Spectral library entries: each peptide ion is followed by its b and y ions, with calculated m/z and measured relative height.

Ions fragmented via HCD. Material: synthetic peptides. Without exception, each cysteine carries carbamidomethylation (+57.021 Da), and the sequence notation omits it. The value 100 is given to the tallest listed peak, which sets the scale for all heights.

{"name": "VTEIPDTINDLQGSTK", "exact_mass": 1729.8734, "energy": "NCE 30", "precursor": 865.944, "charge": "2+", "mzs": [147.113, 201.123, 330.166, 392.214, 443.250, 633.357, 644.823, 701.365, 816.410, 862.427, 975.511, 1076.558, 1191.585, 1288.638, 1401.722], "intensities": [6.90, 12.37, 34.77, 3.75, 8.86, 4.72, 25.76, 4.40, 3.16, 9.67, 5.29, 10.79, 5.55, 100.00, 3.59], "ann": ["y1+", "b2+", "b3+", "y4+", "b4+", "y6+", "y12++", "y13++", "y15++", "y8+", "y9+", "y10+", "y11+", "y12+", "y13+"]}

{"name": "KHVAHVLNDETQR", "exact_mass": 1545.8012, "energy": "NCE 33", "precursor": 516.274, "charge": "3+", "mzs": [175.119, 266.161, 287.166, 303.178, 336.701, 365.230, 393.243, 404.225, 436.267, 450.264, 487.749, 507.778, 533.268, 556.278, 572.299, 573.326, 591.797, 641.331, 648.295, 672.394, 709.860, 762.338, 875.422, 974.490, 1111.549, 1182.586], "intensities": [32.07, 8.68, 44.73, 4.30, 58.60, 3.03, 18.17, 24.69, 6.13, 3.07, 6.22, 9.81, 27.71, 27.68, 5.43, 38.30, 11.08, 23.90, 33.97, 15.52, 67.35, 100.00, 87.13, 16.95, 5.22, 11.72], "ann": ["y1+", "b2+", "b5++", "y2+", "b6++", "b3+", "b7++", "y3+", "b4+", "b8++", "y8++", "b9++", "y4+", "y9++", "b10++", "b5+", "y10++", "y11++", "y5+", "b6+", "y12++", "y6+", "y7+", "y8+", "y9+", "y10+"]}

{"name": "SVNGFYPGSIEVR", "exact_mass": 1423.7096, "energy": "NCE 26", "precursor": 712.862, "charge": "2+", "mzs": [175.119, 187.108, 274.187, 301.151, 358.172, 379.214, 403.230, 460.745, 505.241, 516.314, 603.346, 619.812, 660.367, 668.304, 757.420, 920.484, 1067.552, 1124.573, 1238.616], "intensities": [3.14, 8.70, 3.45, 4.11, 6.60, 3.86, 2.19, 3.31, 4.45, 1.71, 1.41, 2.84, 5.25, 3.34, 100.00, 44.73, 8.34, 12.81, 8.98], "ann": ["y1+", "b2+", "y2+", "b3+", "b4+", "y7++", "y3+", "y8++", "b5+", "y4+", "y5+", "y11++", "y6+", "b6+", "y7+", "y8+", "y9+", "y10+", "y11+"]}

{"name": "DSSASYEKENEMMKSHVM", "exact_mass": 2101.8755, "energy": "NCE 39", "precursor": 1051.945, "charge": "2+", "mzs": [150.058, 203.066, 249.127, 290.098, 361.135, 386.186, 448.167, 473.218, 601.313, 611.231, 732.353, 740.273, 863.394, 927.885, 992.436, 997.411, 1106.479, 1235.522, 1240.496, 1363.617], "intensities": [12.74, 61.96, 21.00, 42.33, 38.18, 100.00, 52.73, 66.75, 47.53, 12.27, 26.56, 9.11, 19.95, 9.14, 9.75, 31.23, 19.71, 14.36, 11.02, 10.73], "ann": ["y1+", "b2+", "y2+", "b3+", "b4+", "y3+", "b5+", "y4+", "y5+", "b6+", "y6+", "b7+", "y7+", "b16++", "y8+", "b9+", "y9+", "y10+", "b11+", "y11+"]}

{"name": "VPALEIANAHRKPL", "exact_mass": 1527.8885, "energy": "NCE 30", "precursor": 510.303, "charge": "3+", "mzs": [132.102, 197.128, 229.155, 268.166, 325.708, 381.250, 453.767, 510.309, 513.351, 574.830, 631.372, 650.410, 666.891, 715.417, 721.447, 835.490, 906.527, 1019.611], "intensities": [7.20, 14.15, 12.71, 6.74, 1.89, 1.61, 7.73, 61.31, 5.71, 30.57, 59.90, 4.95, 100.00, 61.76, 4.14, 5.96, 4.99, 2.83], "ann": ["y1+", "b2+", "y2+", "b3+", "y5++", "b4+", "y8++", "y9++", "y4+", "y10++", "y11++", "y5+", "y12++", "y13++", "y6+", "y7+", "y8+", "y9+"]}

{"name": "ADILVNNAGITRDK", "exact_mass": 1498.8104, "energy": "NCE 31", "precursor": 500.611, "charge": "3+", "mzs": [147.113, 187.071, 262.140, 300.155, 316.690, 345.201, 380.719, 413.239, 418.241, 437.741, 494.762, 519.289, 544.296, 600.838, 632.373, 657.380, 689.394, 714.894, 760.431, 874.474, 988.517, 1087.585], "intensities": [64.55, 22.74, 2.81, 20.87, 2.54, 2.18, 4.46, 8.23, 2.86, 8.81, 44.56, 19.48, 93.07, 100.00, 9.74, 32.93, 39.97, 10.05, 17.63, 14.73, 19.14, 6.51], "ann": ["y1+", "b2+", "y2+", "b3+", "y5++", "y6++", "y7++", "b4+", "y3+", "y8++", "y9++", "y4+", "y10++", "y11++", "y5+", "y12++", "y6+", "y13++", "y7+", "y8+", "y9+", "y10+"]}

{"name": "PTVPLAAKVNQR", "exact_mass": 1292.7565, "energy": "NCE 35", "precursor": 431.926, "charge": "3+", "mzs": [175.119, 199.108, 298.176, 303.178, 322.696, 358.214, 393.733, 417.220, 450.275, 498.801, 516.289, 548.335, 644.384, 715.421, 786.458, 899.542, 996.595], "intensities": [51.12, 23.88, 6.05, 6.88, 5.34, 6.11, 13.17, 16.35, 16.76, 100.00, 35.52, 10.61, 23.57, 22.75, 37.96, 12.35, 16.25], "ann": ["y1+", "b2+", "b3+", "y2+", "y5++", "y6++", "y7++", "y3+", "y8++", "y9++", "y4+", "y10++", "y5+", "y6+", "y7+", "y8+", "y9+"]}

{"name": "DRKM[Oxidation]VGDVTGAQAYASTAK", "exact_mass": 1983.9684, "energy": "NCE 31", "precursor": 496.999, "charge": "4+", "mzs": [147.113, 218.150, 319.198, 320.669, 406.230, 409.695, 420.217, 477.267, 509.753, 538.264, 547.266, 573.782, 584.304, 637.812, 640.330, 646.334, 673.330, 711.367, 818.383, 839.426, 917.451], "intensities": [50.34, 21.45, 14.33, 16.22, 42.75, 11.23, 2.44, 100.00, 10.72, 64.79, 6.52, 52.39, 3.52, 43.58, 87.35, 4.35, 14.44, 62.94, 4.77, 5.39, 3.49], "ann": ["y1+", "y2+", "y3+", "y6++", "y4+", "b7++", "y8++", "y5+", "b9++", "b10++", "b4+", "b11++", "y12++", "b12++", "y6+", "b5+", "b13++", "y7+", "b7+", "y8+", "b8+"]}

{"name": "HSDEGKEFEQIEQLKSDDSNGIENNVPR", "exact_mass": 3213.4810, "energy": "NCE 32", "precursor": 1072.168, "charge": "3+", "mzs": [175.119, 186.124, 225.098, 272.172, 340.125, 371.240, 469.168, 485.283, 526.189, 530.223, 594.252, 599.326, 650.794, 654.284, 715.315, 728.369, 772.869, 779.344, 783.327, 829.411, 835.886, 841.453, 893.440, 898.474, 899.934, 930.395, 943.450, 957.961, 1000.963, 1012.517, 1014.503, 1058.477, 1078.533, 1099.549, 1101.993, 1143.054, 1159.014, 1187.496, 1187.525, 1214.576, 1216.588, 1244.067, 1281.109, 1300.580, 1308.589, 1329.603, 1345.157, 1365.610, 1373.668, 1416.635, 1429.623, 1438.189, 1472.166, 1495.702, 1539.218, 1544.730, 1557.682, 1657.814, 1670.766, 1785.873], "intensities": [9.77, 3.61, 69.43, 62.16, 33.86, 10.78, 27.27, 8.07, 10.80, 3.06, 11.48, 27.54, 14.49, 20.31, 25.32, 29.35, 42.16, 40.48, 11.68, 14.23, 22.95, 10.63, 10.84, 57.76, 18.60, 14.75, 17.44, 13.24, 24.15, 14.43, 13.54, 27.20, 11.19, 55.13, 5.58, 7.33, 6.14, 26.17, 26.17, 30.35, 19.24, 10.44, 13.50, 25.90, 3.25, 30.32, 3.80, 5.46, 19.14, 100.00, 27.15, 12.41, 5.46, 20.70, 14.39, 39.26, 10.92, 9.92, 7.61, 4.53], "ann": ["y1+", "y3++", "b2+", "y2+", "b3+", "y3+", "b4+", "y4+", "b5+", "b9++", "b10++", "y5+", "b11++", "b6+", "b12++", "y6+", "y14++", "b13++", "b7+", "y15++", "b14++", "y7+", "y16++", "y8+", "b15++", "b8+", "b16++", "y17++", "b17++", "y9+", "y18++", "b18++", "y19++", "y10+", "b19++", "y20++", "b20++", "b10+", "b21++", "y11+", "y21++", "b22++", "y22++", "b11+", "b23++", "y12+", "y23++", "b24++", "y24++", "y13+", "b12+", "y25++", "b26++", "y26++", "y27++", "y14+", "b13+", "y15+", "b14+", "y16+"]}

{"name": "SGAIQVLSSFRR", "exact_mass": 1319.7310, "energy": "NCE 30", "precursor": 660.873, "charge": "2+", "mzs": [145.061, 175.119, 216.098, 329.182, 457.241, 496.785, 553.327, 556.309, 565.320, 588.846, 617.357, 652.353, 669.393, 765.437, 864.505, 992.564, 1146.627], "intensities": [10.24, 71.14, 49.02, 31.42, 23.54, 21.78, 24.74, 22.45, 11.88, 4.77, 10.57, 100.00, 5.97, 23.18, 17.31, 21.45, 34.94], "ann": ["b2+", "y1+", "b3+", "b4+", "b5+", "y8++", "y9++", "b6+", "y4+", "y10++", "y11++", "y5+", "b7+", "y6+", "y7+", "y8+", "b11+"]}

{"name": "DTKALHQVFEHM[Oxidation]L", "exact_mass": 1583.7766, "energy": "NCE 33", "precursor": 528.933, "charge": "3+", "mzs": [132.102, 217.082, 279.137, 333.682, 345.177, 346.657, 397.711, 416.196, 447.246, 460.221, 520.780, 528.750, 545.239, 585.292, 585.301, 620.811, 653.831, 666.357, 684.858, 692.307, 735.382, 791.376, 794.416, 893.484, 919.434, 1040.552, 1056.493, 1169.577, 1169.595], "intensities": [32.37, 31.37, 60.16, 41.55, 4.62, 9.77, 100.00, 52.29, 24.30, 2.17, 8.40, 15.70, 13.12, 37.43, 37.43, 37.82, 30.44, 54.93, 26.46, 38.94, 3.29, 22.58, 6.24, 4.18, 7.32, 2.64, 2.27, 9.54, 9.54], "ann": ["y1+", "b2+", "y2+", "b6++", "b3+", "y5++", "b7++", "y3+", "b8++", "y7++", "b9++", "y8++", "y4+", "y9++", "b10++", "y10++", "b11++", "b6+", "y11++", "y5+", "y12++", "y6+", "b7+", "b8+", "y7+", "b9+", "y8+", "y9+", "b10+"]}

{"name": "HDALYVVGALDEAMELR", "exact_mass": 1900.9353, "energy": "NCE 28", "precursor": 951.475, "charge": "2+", "mzs": [175.119, 253.093, 288.203, 324.130, 437.214, 548.286, 600.278, 619.323, 699.346, 748.366, 798.414, 855.436, 863.393, 926.473, 976.477, 1039.557, 1047.514, 1104.535, 1154.584, 1203.604, 1302.672, 1465.736, 1649.857], "intensities": [10.42, 52.15, 6.27, 31.03, 56.84, 4.91, 60.69, 6.02, 63.96, 18.90, 61.77, 17.05, 16.15, 10.85, 20.64, 9.99, 17.65, 100.00, 4.98, 76.61, 55.42, 36.84, 11.42], "ann": ["y1+", "b2+", "y2+", "b3+", "b4+", "y4+", "b5+", "y5+", "b6+", "y6+", "b7+", "b8+", "y7+", "b9+", "y8+", "b10+", "y9+", "y10+", "b11+", "y11+", "y12+", "y13+", "y15+"]}